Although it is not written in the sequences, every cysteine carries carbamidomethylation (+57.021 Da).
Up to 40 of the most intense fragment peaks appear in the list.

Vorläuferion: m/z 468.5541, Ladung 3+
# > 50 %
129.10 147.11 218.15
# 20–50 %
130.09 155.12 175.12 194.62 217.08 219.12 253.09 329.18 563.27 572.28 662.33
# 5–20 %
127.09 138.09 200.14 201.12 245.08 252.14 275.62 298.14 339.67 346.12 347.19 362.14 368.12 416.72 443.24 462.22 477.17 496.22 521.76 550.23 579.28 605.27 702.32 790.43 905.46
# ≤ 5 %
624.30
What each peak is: 147.11 y1 +K, 218.15 y2 +A, 347.19 y3 +E, 462.22 y4 +D, 563.27 y5 +T, 662.33 y6 +V, 790.43 y7 +K, 905.46 y8 +D, 521.76 y9++ +H, 579.28 y10++ +D, 362.14 b3 +M(+15.99)VD, 129.10 y1-H2O, 130.09 y1-NH3, 200.14 y2-H2O, 201.12 y2-NH3, 329.18 y3-H2O, 298.14 b3-CH4SO, 550.23 b5-CH4SO, 219.12 a2, 217.08 internal TD, 245.08 internal DE, 253.09 internal DH, 346.12 internal TDE, 368.12 internal DHD, 496.22 internal DHDK
Rank 1: M(+15.99)VDHDKVTDEAK (confident)
Modifications: oxidation on M1; Theoretical neutral mass: 1402.6398 Da; Mass error: +0.4 ppm; Share of listed intensity explained: 73%; Bonds covered: 10 of 11; Protein's organism: Treponema denticola; Observed mass: 1402.640 Da

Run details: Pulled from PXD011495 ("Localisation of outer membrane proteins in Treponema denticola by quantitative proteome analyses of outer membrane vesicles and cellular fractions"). Biological source: Treponema denticola ATCC 35405. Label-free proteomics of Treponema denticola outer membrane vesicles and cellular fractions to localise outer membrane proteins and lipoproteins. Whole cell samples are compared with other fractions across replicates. Sample details: strain: ATCC 35405. enzyme=trypsin. Recorded on Q Exactive.